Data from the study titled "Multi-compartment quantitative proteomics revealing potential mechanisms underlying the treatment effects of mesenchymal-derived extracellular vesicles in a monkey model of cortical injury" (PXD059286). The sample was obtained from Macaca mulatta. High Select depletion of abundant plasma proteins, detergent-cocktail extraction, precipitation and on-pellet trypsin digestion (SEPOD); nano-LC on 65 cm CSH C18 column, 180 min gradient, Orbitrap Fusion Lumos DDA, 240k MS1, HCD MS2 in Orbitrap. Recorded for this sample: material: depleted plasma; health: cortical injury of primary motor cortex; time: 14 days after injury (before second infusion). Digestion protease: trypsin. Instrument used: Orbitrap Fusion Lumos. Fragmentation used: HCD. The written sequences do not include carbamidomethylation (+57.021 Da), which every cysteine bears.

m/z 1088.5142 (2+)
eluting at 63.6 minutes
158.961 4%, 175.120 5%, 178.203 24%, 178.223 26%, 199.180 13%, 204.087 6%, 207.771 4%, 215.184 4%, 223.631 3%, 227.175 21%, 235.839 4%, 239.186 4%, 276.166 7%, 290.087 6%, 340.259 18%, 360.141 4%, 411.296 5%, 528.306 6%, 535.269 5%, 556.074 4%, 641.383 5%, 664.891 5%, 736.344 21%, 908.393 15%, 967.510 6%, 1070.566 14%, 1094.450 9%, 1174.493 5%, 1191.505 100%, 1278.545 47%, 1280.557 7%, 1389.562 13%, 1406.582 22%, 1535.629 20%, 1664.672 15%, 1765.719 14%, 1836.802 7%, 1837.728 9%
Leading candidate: LLLATEEQSPGEGDSNCVTR (high, 99%)
Modifications: only the fixed ones
Formula: C88H146N26O36S
Theoretical neutral mass: 2175.0114 Da
Precursor mass error: +1.1 ppm
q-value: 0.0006
Precursor neutral mass: 2175.014 Da
Order taken from the database: G11-E12, G13-D14, S15-N16, C17-V18
Explained peaks:
m/z 175.120: y1
m/z 199.180: a2
m/z 227.175: b2
m/z 276.166: y2
m/z 340.259: b3
m/z 360.141: TEE internal
m/z 411.296: b4
m/z 535.269: y4
m/z 641.383: b6
m/z 736.344: y6
m/z 908.393: y8
m/z 967.510: b9-H2O
m/z 1094.450: y10
m/z 1174.493: y11-NH3
m/z 1191.505: y11
m/z 1278.545: y12
m/z 1389.562: y13-NH3
m/z 1406.582: y13
m/z 1535.629: y14
m/z 1664.672: y15
m/z 1765.719: y16
m/z 1836.802: y17